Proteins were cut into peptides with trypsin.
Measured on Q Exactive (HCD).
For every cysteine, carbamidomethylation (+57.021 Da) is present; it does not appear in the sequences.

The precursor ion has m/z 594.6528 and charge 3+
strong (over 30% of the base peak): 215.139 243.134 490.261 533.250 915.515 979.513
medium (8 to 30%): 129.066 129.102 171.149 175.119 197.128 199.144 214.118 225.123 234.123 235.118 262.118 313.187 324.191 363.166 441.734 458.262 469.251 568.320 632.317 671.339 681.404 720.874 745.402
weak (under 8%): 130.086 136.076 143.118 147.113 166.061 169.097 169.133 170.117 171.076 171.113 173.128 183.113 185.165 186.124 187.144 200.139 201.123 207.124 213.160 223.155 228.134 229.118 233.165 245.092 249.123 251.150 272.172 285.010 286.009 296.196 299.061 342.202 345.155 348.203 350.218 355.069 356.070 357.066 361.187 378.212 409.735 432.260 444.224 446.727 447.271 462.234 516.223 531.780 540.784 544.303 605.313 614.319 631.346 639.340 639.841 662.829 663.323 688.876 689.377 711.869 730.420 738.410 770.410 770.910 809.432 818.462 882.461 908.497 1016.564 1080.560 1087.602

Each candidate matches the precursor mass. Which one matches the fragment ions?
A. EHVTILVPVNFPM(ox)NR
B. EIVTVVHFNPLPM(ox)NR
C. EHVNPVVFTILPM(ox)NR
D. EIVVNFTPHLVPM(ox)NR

D fits best. b and y ion matches: 2 for A, 6 for B, 2 for C and 16 for D.

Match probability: 0.99
Fragment ions: 215.139 is a2 | 533.250 is y4 | 490.261 is y8^2 | 243.134 is b2 | 979.513 is y8 | 915.515 is y8-CH4SO | 235.118 is PH internal | 197.128 is VP internal | 441.734 is y7^2 | 469.251 is y4-CH4SO | 745.402 is y6 | 632.317 is y5 | 171.149 is VV-CO internal | 324.191 is b3-H2O | 671.339 is y11^2 | 214.118 is VN internal | 262.118 is NF internal | 720.874 is y12^2 | 234.123 is NF-CO internal | 681.404 is y6-CH4SO | 313.187 is VVN internal | 568.320 is y5-CH4SO | 199.144 is VV internal | 458.262 is y8-CH4SO^2 | 225.123 is b2-H2O | 175.119 is y1 | 363.166 is NFT internal | 361.187 is VNF internal | 409.735 is y7-CH4SO^2 | 770.910 is y13^2 M+1 | 251.150 is HL internal | 342.202 is b3 | 882.461 is y7 | 348.203 is PHL internal | 770.410 is y13^2 | 1016.564 is y9-CH4SO | 447.271 is PHLV internal | 207.124 is PH-CO internal | 689.377 is y12-CH4SO^2 M+1 | 818.462 is y7-CH4SO | 1080.560 is y9 | 662.829 is y11-NH3^2 | 540.784 is y9^2 | 614.319 is y10^2 | 639.841 is y11-CH4SO^2 M+1 | 639.340 is y11-CH4SO^2 | 605.313 is y10-H2O^2 | 185.165 is IV-CO internal | 345.155 is NFT-H2O internal | 688.876 is y12-CH4SO^2 | 462.234 is VNFT internal | 516.223 is y4-NH3 | 249.123 is FT internal | 738.410 is y13-CH4SO^2 | 531.780 is y9-H2O^2 | 169.133 is VP-CO internal | 186.124 is VN-CO internal | 213.160 is IV internal | 223.155 is HL-CO internal | 350.218 is HLV internal | 711.869 is y12-H2O^2